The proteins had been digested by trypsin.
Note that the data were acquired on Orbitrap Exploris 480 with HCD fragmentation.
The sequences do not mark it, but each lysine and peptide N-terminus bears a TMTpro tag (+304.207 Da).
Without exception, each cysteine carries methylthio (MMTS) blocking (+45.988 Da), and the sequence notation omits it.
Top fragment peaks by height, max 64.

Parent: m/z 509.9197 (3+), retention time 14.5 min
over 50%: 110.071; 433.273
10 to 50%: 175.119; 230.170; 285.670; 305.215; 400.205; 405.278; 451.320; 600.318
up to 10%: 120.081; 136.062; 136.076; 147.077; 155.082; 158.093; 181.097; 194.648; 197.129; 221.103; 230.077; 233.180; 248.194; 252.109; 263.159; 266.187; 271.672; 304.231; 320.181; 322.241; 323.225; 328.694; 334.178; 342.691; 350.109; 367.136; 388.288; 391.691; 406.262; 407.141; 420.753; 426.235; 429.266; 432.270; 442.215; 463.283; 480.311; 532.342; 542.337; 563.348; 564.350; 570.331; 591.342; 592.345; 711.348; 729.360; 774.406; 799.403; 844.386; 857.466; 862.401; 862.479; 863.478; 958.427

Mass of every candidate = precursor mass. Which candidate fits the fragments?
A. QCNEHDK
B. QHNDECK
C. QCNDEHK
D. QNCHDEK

Answer: B, QHNDECK.

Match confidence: 0.99
What each peak is:
imm(H)	110.071
int(ND)	230.077
int(HN)	252.109
b2++	285.670
tag ion	305.215
b3-NH3++	334.178
b3++	342.691
int(HND)	367.136
b4-NH3++	391.691
b4++	400.205
a1+	405.278
b1+	433.273
y1+	451.320
a2+	542.337
b2+	570.331
y2+	600.318
y3-H2O+	711.348
y3+	729.360
b4+	799.403
y4+	844.386
y5+	958.427